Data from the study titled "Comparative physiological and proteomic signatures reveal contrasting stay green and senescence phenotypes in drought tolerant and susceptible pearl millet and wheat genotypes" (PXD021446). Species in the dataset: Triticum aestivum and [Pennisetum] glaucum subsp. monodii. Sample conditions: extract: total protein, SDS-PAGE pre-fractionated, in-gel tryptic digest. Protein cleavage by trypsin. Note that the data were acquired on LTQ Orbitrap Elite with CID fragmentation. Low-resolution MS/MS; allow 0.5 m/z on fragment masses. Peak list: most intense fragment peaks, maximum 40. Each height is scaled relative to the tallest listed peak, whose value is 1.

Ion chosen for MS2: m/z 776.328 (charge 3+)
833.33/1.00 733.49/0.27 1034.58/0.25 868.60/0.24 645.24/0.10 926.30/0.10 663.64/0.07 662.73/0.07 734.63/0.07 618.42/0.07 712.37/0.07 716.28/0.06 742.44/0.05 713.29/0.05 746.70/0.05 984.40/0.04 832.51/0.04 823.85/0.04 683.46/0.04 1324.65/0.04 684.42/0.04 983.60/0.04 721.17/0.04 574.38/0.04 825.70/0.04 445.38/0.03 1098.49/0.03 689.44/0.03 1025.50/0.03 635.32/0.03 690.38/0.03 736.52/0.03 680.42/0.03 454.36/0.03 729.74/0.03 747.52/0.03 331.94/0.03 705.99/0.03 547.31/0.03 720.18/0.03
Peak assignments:
y(13)	1324.65
y(13)^2	662.73
y(16)^2 +PQD	833.33
y(17)^2 +A	868.60
y(18)^2 +D	926.30
y(19)^2 +D	983.60
y(21)^2 +ET	1098.49
b(6)-H2O	645.24
Shortlist: {"METDDAPQDPASSAGDHTQEPK": "probable"}
Share of listed intensity explained: 49%
Bonds covered: 6 of 21
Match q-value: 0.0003
Observed mass: 2325.962 Da
Residues whose order the peaks leave open: E2-T3, P7-D9, P10-K22